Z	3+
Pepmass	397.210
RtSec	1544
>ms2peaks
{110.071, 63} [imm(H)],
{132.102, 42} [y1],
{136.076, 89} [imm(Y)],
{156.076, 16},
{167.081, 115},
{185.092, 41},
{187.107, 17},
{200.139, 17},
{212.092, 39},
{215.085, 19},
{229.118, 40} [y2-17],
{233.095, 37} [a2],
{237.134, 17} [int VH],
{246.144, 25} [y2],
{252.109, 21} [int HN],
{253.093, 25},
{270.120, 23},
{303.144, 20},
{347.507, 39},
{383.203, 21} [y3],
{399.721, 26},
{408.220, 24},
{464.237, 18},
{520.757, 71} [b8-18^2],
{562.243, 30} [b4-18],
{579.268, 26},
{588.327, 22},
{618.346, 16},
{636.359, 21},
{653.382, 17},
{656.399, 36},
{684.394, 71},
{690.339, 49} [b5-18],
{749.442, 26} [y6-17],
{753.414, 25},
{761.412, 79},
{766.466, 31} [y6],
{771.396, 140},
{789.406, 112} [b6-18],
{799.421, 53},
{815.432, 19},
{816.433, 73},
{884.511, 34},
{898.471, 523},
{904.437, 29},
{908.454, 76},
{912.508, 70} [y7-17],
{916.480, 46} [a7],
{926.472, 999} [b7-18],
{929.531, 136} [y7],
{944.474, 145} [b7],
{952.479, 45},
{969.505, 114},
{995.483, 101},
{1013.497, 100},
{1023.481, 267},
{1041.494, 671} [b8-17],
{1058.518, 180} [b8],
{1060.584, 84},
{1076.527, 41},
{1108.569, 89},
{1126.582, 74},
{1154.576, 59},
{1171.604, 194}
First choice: EMYRKVHNL, probability 99%
From protein: Diacylglycerol kinase zeta (DGKZ, Q13574)
Protein positions: 338-346
Order not fixed by the main ion series: E1-M2, R4-V6

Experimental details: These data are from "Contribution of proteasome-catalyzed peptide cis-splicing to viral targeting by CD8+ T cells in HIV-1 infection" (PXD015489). The sample was taken from Homo sapiens. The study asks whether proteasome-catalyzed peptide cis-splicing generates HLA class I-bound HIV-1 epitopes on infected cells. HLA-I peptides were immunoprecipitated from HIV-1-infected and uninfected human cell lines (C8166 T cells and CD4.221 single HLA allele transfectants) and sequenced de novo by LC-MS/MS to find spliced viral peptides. The workflow contained no protease digestion step. Measured on Orbitrap Fusion Lumos.